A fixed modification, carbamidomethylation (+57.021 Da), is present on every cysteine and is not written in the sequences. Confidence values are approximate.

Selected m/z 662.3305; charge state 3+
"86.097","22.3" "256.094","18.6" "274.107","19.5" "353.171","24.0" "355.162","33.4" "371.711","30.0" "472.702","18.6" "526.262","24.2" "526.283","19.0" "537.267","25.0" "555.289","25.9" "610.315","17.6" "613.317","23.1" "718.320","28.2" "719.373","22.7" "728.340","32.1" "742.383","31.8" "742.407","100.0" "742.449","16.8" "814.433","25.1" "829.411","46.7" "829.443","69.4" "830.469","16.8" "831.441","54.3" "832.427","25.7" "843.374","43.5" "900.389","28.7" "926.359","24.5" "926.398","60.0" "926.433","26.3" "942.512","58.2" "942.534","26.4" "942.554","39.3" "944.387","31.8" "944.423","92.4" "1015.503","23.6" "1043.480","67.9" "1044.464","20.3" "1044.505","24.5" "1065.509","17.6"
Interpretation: RASPNSDDTVLSPQELQK
How sure: 90%
PTMs: none | Calculated monoisotopic mass: 1983.9861 Da | Precursor mass error: -8.3 ppm | Explained intensity: 47% | Backbone bonds with an ion: 8 of 17 | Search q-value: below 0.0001 | Source protein: Armadillo repeat-containing X-linked protein 3 (ARMCX3, Q9UH62) | Residues whose order the peaks leave open: R1-N5, P13-K18
Fragment matches:
imm. L/I 86.097
internal PQE 355.162
y6++ 371.711
b9++ 472.702
b5+ 526.283
b6+ 613.317
b7+ 728.340
y6+ 742.407
y7+ 829.443
b8+ 843.374
b9-H2O+ 926.398
y8+ 942.534
b9+ 944.423
b10+ 1043.480

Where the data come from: The sample is from Homo sapiens. Enzyme used for proteolysis: trypsin. Instrument used: TripleTOF 5600.